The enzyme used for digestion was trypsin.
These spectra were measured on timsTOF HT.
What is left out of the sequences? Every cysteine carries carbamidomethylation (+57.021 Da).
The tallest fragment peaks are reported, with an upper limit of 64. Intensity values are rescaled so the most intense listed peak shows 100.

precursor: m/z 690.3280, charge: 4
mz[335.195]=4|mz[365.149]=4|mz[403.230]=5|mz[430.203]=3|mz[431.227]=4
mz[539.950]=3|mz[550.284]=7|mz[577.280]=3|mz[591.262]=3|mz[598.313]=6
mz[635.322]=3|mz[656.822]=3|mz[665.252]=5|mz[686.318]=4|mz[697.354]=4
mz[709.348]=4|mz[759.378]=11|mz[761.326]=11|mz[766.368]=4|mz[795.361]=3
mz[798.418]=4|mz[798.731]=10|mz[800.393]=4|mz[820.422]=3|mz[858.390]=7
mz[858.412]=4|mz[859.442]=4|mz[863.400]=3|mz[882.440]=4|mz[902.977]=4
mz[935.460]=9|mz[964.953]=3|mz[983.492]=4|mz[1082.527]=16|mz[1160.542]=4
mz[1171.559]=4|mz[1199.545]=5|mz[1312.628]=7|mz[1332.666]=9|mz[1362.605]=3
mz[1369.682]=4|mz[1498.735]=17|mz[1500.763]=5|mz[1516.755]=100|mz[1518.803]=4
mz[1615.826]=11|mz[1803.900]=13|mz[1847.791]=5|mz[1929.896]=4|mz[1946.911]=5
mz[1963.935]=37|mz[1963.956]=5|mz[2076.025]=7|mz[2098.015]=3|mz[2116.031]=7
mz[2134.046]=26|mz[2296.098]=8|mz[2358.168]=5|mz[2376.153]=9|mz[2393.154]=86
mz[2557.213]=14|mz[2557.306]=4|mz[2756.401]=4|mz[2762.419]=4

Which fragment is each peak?
y3 at 335.20, b3 at 365.15, y4-H2O at 431.23, y5 at 550.28, internal PYGIC at 591.26, y10^2 at 598.31, b6-NH3 at 665.25, y6 at 697.35, y20^3 at 766.37, b7 at 795.36, y21^3 at 798.73, y8 at 935.46, y9 at 1082.53, y11 at 1332.67, y13-H2O at 1498.74, y13 at 1516.76, y14 at 1615.83, y16 at 1803.90, y17-NH3 at 1946.91, y17 at 1963.94, y19-H2O at 2116.03, y19 at 2134.05, y21-H2O at 2376.15, y22 at 2557.21

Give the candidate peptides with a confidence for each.
  SNYPYGICSTVPSHIFHTFTNTSK 0.99

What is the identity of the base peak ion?
At m/z 1516.755: y13, corresponding to the last 13 residues (PSHIFHTFTNTSK), charge 1+.

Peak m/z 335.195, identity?
The ion at m/z 335.195 is y3, corresponding to the last 3 residues (TSK), charge 1+.